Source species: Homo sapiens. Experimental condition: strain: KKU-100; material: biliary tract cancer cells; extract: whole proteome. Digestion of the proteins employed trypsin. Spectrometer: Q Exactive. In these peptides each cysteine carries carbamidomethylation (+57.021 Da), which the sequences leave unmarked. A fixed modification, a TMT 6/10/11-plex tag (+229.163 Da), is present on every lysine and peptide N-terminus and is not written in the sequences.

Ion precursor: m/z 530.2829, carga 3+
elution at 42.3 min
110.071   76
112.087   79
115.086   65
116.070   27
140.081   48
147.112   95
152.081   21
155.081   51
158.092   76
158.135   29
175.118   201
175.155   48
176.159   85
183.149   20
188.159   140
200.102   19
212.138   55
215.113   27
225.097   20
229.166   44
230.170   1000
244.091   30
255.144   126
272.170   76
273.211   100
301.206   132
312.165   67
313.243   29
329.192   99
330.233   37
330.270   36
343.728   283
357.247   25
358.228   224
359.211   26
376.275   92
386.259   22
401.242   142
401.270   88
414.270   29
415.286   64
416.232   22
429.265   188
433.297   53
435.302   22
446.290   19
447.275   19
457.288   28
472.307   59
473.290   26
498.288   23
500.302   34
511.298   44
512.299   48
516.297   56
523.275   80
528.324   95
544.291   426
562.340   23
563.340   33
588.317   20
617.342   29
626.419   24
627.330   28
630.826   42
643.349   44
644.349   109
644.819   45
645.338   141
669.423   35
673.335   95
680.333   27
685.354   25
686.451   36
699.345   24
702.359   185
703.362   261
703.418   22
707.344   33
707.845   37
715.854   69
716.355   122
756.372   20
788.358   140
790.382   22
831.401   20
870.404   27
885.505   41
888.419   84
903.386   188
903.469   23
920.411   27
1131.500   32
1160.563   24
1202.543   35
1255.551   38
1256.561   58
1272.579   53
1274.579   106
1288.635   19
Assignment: AGADEDDKGPR
Probability correct: 99%
Precursor error: +0.6 ppm; Explained intensity: 56%; Backbone bonds with an ion: 10 of 10; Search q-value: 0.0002; Source protein: Bromodomain-containing protein 2 (BRD2, P25440); Residues: 567-577; Order not fixed by the main ion series: none
Matched peaks: 230.170 is tag ion | 544.291 is b4+ | 343.728 is y4++ | 358.228 is b2+ | 175.118 is y1+ | 429.265 is b3+ | 903.386 is b7+ | 401.242 is y5++ | 645.338 is a5+ | 788.358 is b6+ | 301.206 is b1+ | 255.144 is y2-NH3+ | 273.211 is a1+ | 329.192 is y3+ | 673.335 is b5+ | 401.270 is a3+ | 523.275 is y7++ | 112.087 is imm R-NH3 | 272.170 is y2+ | 158.092 is y1-NH3+ | 312.165 is y3-NH3+ | 516.297 is a4+ | 644.819 is y10++ | 630.826 is b8++ | 330.233 is a2+ | 686.451 is y4+ | 669.423 is y4-NH3+ | 244.091 is internal GAD | 699.345 is b10-NH3++ | 1160.563 is y8+ | 588.317 is internal DDK | 1288.635 is y10+